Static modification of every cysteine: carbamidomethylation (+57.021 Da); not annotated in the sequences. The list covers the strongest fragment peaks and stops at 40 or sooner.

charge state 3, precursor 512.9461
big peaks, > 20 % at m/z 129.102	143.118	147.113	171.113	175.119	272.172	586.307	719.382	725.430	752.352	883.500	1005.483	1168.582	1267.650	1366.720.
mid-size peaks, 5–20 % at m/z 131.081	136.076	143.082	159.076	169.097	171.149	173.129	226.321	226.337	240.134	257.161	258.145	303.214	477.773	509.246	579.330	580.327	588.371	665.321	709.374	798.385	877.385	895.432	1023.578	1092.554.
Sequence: VAVVSQNRAEHAQK, high
Mods: none
Elemental formula: C64H109N23O21
Precursor mass error: -0.2 ppm
Intensity explained: 41%
Neutral mass: 1535.816 Da
Peak identities:
  147.113 y1
  1168.582 y10
  1267.650 y11
  1366.720 y12
  719.382 y13++
  171.113 b2
  129.102 y1-H2O
  257.161 y2-H2O
  258.145 y2-NH3
  143.118 a2
Probable co-eluting peptide: AASAHAIGTVK (2+), giving b2 143.082, b6 509.246, y6 588.371, y7 725.430, y9 883.500

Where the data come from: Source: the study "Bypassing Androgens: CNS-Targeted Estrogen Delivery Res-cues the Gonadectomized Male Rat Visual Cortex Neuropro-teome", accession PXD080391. The sample is from Rattus norvegicus. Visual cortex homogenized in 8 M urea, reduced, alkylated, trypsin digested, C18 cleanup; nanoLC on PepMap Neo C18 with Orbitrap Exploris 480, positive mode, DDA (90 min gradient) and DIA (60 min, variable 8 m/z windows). Experimental condition: strain: Brown Norway; material: visual cortex; treatment: orchiectomy. For digestion, trypsin was used. The mass spectrometer was Orbitrap Exploris 480.